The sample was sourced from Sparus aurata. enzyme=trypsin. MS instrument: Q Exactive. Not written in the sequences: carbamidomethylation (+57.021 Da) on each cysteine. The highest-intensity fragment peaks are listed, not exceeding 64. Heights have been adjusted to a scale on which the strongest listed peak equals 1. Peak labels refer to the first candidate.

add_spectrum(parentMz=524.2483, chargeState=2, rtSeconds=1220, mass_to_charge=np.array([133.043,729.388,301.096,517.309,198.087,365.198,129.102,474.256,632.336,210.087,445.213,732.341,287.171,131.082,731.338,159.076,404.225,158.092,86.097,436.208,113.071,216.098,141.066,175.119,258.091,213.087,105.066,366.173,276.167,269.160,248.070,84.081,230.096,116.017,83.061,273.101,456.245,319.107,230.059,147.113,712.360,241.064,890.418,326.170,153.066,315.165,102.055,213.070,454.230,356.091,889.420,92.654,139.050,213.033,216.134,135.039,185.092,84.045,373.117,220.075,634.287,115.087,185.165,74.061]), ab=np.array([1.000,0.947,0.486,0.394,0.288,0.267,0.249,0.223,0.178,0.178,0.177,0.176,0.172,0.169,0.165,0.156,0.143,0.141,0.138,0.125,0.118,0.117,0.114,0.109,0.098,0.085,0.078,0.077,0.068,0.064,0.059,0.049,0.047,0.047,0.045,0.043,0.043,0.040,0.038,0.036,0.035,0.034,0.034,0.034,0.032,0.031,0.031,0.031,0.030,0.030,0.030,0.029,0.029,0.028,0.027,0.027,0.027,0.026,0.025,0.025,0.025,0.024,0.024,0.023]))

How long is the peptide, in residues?
A total of 9 residues.

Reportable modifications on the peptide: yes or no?
No, nothing to report.

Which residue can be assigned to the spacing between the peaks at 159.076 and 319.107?
The distance between the peaks is 160.031, which fits the residue mass of cysteine (C) with carbamidomethylation, 160.031.

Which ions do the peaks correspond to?
y1 +R 175.119 | y2 +T 276.167 | y3 +Q 404.225 | y4 +I 517.309 | y5 +D 632.336 | y6 +P 729.388 | y6^2 365.198 | y7 +C 889.420 | y7^2 445.213 | b2 +AS 159.076 | b3 +C 319.107 | y1-NH3 158.092 | y6-NH3 712.360 | y7-H2O^2 436.208 | b2-H2O 141.066 | b3-H2O 301.096 | a2 131.082 | int(PD-CO) 185.092 | int(PD) 213.087 | int(SC-CO) 220.075 | int(SC-H2O) 230.059 | int(CP-CO) 230.096 | int(SC) 248.070 | int(CP) 258.091 | int(PDI) 326.170 | int(CPD) 373.117 | int(PDIQ) 454.230 | immonium T 74.061 | immonium Q-NH3 84.045 | immonium L/I 86.097 | immonium C(cam) 133.043

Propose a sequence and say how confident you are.
* ASCPDIQTR, very high

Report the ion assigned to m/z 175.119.
mz=175.119; ion=y1; description=the last residue (R), charge 1+

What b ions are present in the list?
b2 and b3.

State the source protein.
VWFD domain-containing protein (A0A671UB16), residues 486 to 494.